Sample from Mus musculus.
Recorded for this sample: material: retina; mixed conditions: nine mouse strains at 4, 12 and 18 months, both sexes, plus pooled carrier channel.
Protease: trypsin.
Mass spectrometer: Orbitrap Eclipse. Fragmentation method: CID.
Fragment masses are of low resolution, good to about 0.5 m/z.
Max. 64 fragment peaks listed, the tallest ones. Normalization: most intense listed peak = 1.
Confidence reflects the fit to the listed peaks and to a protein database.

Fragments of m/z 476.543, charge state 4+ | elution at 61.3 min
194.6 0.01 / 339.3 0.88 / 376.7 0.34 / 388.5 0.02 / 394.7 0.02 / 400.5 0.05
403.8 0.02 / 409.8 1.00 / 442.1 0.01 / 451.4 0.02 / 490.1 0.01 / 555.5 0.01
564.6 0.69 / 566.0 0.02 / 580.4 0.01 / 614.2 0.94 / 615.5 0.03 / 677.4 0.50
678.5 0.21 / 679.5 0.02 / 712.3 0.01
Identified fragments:
451.4  y1
677.4  y3
339.3  y3++
564.6  b4++
614.2  b5++
678.5  y3 isotope
Sequences that fit:
1) [TMTpro]-FENK[TMTpro]VPEK[TMTpro], 0.99
Mods: a TMTpro tag on the N-terminus, a TMTpro tag on K4 and a TMTpro tag on K8; Calculated monoisotopic mass: 1902.1396 Da; Explained intensity: 67%; Cleavages seen: 3 of 7; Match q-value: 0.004; From protein: Cytochrome c oxidase subunit 7A2, mitochondrial (Cox7a2, P48771); Taxon: Mus musculus; Measured neutral mass: 1902.143 Da; Order not shown by the fragments: F1-K4, P6-E7